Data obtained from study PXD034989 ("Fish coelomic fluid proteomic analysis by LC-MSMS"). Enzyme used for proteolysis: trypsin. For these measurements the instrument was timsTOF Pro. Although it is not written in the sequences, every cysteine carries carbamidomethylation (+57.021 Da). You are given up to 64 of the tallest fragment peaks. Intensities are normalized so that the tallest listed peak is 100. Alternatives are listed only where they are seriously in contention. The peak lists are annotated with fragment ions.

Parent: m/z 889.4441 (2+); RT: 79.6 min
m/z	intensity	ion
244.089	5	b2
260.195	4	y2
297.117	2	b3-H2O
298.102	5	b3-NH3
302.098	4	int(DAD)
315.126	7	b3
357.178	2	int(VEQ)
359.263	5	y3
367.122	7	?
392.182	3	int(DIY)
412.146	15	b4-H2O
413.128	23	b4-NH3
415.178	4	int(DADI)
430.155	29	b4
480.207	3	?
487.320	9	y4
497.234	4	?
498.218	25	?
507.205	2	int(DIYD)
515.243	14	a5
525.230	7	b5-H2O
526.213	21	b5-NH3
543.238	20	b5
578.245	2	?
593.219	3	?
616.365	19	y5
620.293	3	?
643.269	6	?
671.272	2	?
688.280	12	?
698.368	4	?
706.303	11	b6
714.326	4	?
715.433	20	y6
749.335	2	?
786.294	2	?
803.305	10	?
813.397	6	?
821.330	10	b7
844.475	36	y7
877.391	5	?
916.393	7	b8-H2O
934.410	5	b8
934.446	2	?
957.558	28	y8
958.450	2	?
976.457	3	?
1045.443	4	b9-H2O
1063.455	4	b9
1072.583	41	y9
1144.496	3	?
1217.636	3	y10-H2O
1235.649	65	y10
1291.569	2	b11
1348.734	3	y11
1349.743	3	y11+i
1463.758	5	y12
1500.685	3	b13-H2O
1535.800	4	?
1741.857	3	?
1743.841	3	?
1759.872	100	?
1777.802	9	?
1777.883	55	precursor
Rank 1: QDADIYDLEVEQVLK
Probability correct: 0.99
Modified residues: none
Formula: C78H124N18O29
Theoretical neutral mass: 1776.8782 Da
Mass error: -2.5 ppm
Share of listed intensity explained: 69%
Cleavages seen: 12 of 14
Neutral mass: 1776.874 Da